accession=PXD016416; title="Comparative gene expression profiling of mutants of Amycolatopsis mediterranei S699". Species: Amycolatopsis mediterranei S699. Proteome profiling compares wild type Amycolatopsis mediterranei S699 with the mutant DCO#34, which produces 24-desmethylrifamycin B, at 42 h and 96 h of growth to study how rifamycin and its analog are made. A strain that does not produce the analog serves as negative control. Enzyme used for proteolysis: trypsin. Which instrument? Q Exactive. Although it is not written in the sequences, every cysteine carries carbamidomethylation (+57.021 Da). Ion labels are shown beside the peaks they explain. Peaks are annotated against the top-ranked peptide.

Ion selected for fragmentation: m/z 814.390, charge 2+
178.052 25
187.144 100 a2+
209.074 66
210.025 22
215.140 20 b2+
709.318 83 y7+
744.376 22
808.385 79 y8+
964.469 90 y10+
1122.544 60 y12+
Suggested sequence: TLSGM[Oxidation]GTGVVTGM[Oxidation]DAAK
Estimated probability: 90%
Mods: oxidation on M5 and oxidation on M13
Chemical formula: C65H114N18O26S2
Share of listed intensity explained: 76%
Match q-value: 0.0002
Species: Amycolatopsis mediterranei
Order not shown by the fragments: T1-L2, S3-M5, G6-T7, G8-V9, T11-K17